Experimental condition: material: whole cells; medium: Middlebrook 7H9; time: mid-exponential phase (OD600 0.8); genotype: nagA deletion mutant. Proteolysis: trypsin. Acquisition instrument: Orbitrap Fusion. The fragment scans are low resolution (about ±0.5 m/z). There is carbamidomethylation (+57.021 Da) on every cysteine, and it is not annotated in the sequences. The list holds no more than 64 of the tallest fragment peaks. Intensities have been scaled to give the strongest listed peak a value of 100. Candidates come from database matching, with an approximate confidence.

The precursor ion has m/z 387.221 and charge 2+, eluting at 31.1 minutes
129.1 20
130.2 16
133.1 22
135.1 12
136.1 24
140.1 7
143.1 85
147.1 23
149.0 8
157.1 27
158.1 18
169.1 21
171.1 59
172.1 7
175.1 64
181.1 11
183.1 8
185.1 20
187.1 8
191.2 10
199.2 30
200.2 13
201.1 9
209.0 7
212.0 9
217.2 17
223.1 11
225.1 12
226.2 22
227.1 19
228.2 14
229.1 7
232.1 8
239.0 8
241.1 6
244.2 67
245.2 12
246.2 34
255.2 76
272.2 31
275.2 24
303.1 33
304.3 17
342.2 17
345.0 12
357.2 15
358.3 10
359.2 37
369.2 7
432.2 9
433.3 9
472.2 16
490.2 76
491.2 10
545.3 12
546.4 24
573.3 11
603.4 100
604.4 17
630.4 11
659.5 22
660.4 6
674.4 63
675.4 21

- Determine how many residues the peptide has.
  A total of 7 residues.

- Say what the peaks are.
  143.1 → a2
157.1 → y1-H2O
171.1 → b2
175.1 → y1
255.2 → y2-NH3
272.2 → y2
342.2 → y3-NH3
359.2 → y3
472.2 → y4-H2O
490.2 → y4
491.2 → y4 isotope
603.4 → y5
604.4 → y5 isotope
674.4 → y6
675.4 → y6 isotope

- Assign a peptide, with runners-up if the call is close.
  1) VALMSPR, 99%

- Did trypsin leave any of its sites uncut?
  The peptide contains none.

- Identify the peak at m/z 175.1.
  At m/z 175.1 the ion is y1, which denotes the last residue (R), charge 1+.